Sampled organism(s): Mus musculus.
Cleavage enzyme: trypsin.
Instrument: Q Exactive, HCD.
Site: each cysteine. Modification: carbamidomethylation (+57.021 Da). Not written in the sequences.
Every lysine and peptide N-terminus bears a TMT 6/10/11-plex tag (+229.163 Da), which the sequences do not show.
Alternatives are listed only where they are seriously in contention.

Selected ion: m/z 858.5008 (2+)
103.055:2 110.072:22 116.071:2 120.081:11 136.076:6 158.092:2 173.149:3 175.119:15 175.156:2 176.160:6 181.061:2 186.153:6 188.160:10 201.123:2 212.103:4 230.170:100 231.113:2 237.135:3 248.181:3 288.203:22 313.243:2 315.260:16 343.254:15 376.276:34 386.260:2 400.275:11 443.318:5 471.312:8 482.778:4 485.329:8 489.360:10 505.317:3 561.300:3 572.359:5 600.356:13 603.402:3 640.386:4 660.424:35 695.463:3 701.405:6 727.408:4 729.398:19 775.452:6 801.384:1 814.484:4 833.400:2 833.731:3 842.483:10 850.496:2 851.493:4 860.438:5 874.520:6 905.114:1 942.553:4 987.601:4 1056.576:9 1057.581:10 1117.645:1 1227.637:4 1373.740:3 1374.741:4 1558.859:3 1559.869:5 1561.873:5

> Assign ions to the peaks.
376.276 -> y1, 489.360 -> y2, 603.402 -> y3, 660.424 -> y4, 775.452 -> y5, 874.520 -> y6, 987.601 -> y7, 1373.740 -> y11, 343.254 -> b1, 400.275 -> b2, 471.312 -> b3, 600.356 -> b4, 729.398 -> b5, 842.483 -> b6, 1056.576 -> b8, 1227.637 -> b10, 315.260 -> a1, 443.318 -> a3, 572.359 -> a4, 701.405 -> a5, 814.484 -> a6, 230.170 -> whole tag, 1057.581 -> b8 isotope, 1374.741 -> y11 isotope

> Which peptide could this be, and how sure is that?
IGAEEIVDGNLK
Assignment confidence: 0.99

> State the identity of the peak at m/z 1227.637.
The peak at m/z 1227.637 comes from b10, that is, the first 10 residues (IGAEEIVDGN), charge 1+.

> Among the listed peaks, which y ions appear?
y1, y2, y3, y4, y5, y6, y7 and y11.

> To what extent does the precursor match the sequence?
Using the theoretical m/z of 858.5008, one obtains an error of 0.0 ppm.

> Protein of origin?
Alpha-actinin-3 (Actn3, O88990), residues 123 to 134.